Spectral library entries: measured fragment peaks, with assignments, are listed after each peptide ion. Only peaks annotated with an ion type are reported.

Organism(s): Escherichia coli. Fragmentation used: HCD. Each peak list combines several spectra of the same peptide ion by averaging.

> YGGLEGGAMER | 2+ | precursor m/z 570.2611
101.071 (9.75) <GA-28 internal>
102.055 (6.41) <E immonium>
104.053 (2.01) <M immonium>
112.087 (2.69) <R-17 immonium>
129.066 (1.85) <GA internal>
136.076 (100.00) <Y immonium>
143.118 (22.50) <GL-28 internal>
158.092 (2.26) <y(1)-17>
171.113 (14.34) <GL internal>
175.119 (25.54) <y(1)>
186.087 (1.32) <GGA internal>
193.097 (9.53) <a(2)>
215.139 (3.88) <LE-28 internal>
221.092 (30.03) <b(2)>
228.134 (6.32) <GGL internal>
243.133 (3.45) <LE internal>
278.113 (56.25) <b(3)>
287.136 (2.51) <y(2)-17>
304.162 (3.61) <y(2)>
363.202 (19.20) <a(4)>
391.197 (5.97) <b(4)>
435.203 (5.37) <y(3)>
506.240 (3.13) <y(4)>
563.259 (12.24) <y(5)>
603.254 (1.77) <y(6)-17>
620.282 (66.31) <y(6)>
731.312 (8.23) <y(7)-18>
749.324 (54.49) <y(7)>
862.409 (7.22) <y(8)>
919.430 (17.10) <y(9)>
976.450 (25.71) <y(10)>
Assignment confidence: very high